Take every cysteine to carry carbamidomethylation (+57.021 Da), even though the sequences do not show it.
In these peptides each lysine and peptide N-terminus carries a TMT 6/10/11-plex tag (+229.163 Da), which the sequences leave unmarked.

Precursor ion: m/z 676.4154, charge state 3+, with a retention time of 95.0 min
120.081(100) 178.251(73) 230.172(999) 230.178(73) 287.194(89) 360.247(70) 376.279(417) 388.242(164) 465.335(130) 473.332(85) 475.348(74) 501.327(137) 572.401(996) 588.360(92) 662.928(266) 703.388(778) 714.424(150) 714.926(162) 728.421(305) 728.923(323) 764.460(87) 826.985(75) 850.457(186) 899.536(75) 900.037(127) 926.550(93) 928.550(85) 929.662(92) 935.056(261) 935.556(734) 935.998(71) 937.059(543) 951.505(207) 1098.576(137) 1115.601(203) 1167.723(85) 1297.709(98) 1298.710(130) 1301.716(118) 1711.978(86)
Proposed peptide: GTLSDFTFKPVK (confidence 0.99)
Calculated monoisotopic mass: 2026.2071 Da | Precursor mass error: +8.5 ppm | Explained intensity: 63% | Cleavages seen: 11 of 11 | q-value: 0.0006 | Protein match: Putative cell wall binding repeat 2-containing protein (Dhaf_4483, B8FWI6) | Residues: 502-513 | Protein's organism: Desulfitobacterium hafniense | Precursor neutral mass: 2026.224 Da | Termini: one end was not made by the enzyme
Peak identities:
immonium F: 120.081
tag ion: 230.172
b1+: 287.194
a2+: 360.247
y1+: 376.279
b2+: 388.242
y4++: 465.335
a3+: 473.332
y2+: 475.348
b3+: 501.327
y3+: 572.401
b4+: 588.360
y7++: 662.928
b5+: 703.388
b9++: 728.421
b9++ M+1: 728.923
b6+: 850.457
y4+: 929.662
b7+: 951.505
b8+: 1098.576

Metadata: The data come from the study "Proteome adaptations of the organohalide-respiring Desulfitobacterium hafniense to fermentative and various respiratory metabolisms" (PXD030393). The sample was taken from Desulfitobacterium hafniense DCB-2. The sample: strain: DCB-2; material: cells; extract: OFF-Gel peptide fraction; fraction: 11. Cleavage enzyme: trypsin. Recorded with HCD fragmentation (instrument: Orbitrap Fusion Lumos).